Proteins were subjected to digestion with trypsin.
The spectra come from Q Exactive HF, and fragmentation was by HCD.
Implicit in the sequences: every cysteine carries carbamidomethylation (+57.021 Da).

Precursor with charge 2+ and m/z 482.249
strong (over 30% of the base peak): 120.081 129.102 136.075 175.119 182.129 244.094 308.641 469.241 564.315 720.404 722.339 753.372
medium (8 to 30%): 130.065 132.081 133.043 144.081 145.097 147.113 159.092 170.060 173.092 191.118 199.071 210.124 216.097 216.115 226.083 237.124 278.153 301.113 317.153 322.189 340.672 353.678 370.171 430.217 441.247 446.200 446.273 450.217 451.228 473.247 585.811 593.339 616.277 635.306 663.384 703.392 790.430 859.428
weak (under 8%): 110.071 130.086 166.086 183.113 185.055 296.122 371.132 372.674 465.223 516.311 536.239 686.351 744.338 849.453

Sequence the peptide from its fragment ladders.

Precursor m/z 482.249 at 2+ works out to 962.483 Da neutral mass.

y series, reading in from the C-terminus, initial value water plus a proton (19.018):
y1 175.119: +156.101 = R
y2 322.189: +147.070 = F
y3 451.228: +129.039 = E
y4 564.315: +113.087 = L/I
y5 663.384: +99.069 = V
y6 720.404: +57.020 = G
y7 849.453: +129.049 = E
MH+ - last y ion: 114.04 = N

b ions in order from the N-terminus, measured from a proton (1.007):
b2 244.094: +243.087 = perhaps D + Q, or E + N, or G + W (order unknown)
b3 301.113: +57.019 = G

NEGVIEFR is the matched peptide, and its calculated mass is 962.482 Da. The ladders do not distinguish L from I.

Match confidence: secure
Labelled peaks: immonium F at 120.08 | y_1 at 175.12 | a_2 at 216.10 | b_2-H2O at 226.08 | b_2 at 244.09 | b_3 at 301.11 | y_2 at 322.19 | y_3 at 451.23 | p-H2O^2 at 473.25 | y_4 at 564.32 | y_5 at 663.38 | y_6 at 720.40 | y_7 at 849.45